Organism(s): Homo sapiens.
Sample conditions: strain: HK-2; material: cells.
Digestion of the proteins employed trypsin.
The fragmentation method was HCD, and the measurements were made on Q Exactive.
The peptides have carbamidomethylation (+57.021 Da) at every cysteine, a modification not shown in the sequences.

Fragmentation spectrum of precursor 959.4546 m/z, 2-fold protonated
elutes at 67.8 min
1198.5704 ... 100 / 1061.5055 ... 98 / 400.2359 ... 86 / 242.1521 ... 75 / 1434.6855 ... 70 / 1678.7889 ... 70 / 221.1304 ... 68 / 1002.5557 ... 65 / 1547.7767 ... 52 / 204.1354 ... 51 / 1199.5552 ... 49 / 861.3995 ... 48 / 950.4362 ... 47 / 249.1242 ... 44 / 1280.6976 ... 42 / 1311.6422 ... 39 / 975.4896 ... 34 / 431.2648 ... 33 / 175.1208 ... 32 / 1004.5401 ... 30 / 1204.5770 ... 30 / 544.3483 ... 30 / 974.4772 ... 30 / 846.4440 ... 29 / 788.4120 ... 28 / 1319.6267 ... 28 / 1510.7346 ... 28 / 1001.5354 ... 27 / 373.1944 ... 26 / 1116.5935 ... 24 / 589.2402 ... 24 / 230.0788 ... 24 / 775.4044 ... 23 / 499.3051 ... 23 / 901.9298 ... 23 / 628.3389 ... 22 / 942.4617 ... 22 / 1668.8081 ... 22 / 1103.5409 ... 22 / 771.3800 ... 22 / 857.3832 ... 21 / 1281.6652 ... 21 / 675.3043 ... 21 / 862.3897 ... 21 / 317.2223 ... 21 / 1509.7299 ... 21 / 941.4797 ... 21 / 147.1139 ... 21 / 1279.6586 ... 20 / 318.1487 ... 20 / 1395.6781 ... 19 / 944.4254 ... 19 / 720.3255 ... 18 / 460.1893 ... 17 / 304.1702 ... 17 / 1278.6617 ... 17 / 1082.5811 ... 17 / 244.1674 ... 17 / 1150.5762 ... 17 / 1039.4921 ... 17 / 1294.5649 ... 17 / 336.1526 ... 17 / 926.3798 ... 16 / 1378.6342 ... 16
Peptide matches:
* DGGFTELHSLWQNEER, probability 0.99
PTMs: none | Theoretical neutral mass: 1916.8653 Da | Precursor mass error: +15.3 ppm | Explained intensity: 29% | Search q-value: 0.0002 | Species: Homo sapiens | Precursor neutral mass: 1916.895 Da | Order not fixed by the main ion series: T5-E6, Q12-E15
Peak labels: y1+ 175.1208, y5+ 675.3043, y6+ 861.3995, y7+ 974.4772, y8+ 1061.5055, y9+ 1198.5704, y10+ 1311.6422, y12++ 771.3800, y15++ 901.9298, b3+ 230.0788, b7+ 720.3255, b8+ 857.3832, b9+ 944.4254, b5-H2O+ 460.1893, b6-H2O+ 589.2402, b10-H2O+ 1039.4921, prec-H2O++ 950.4362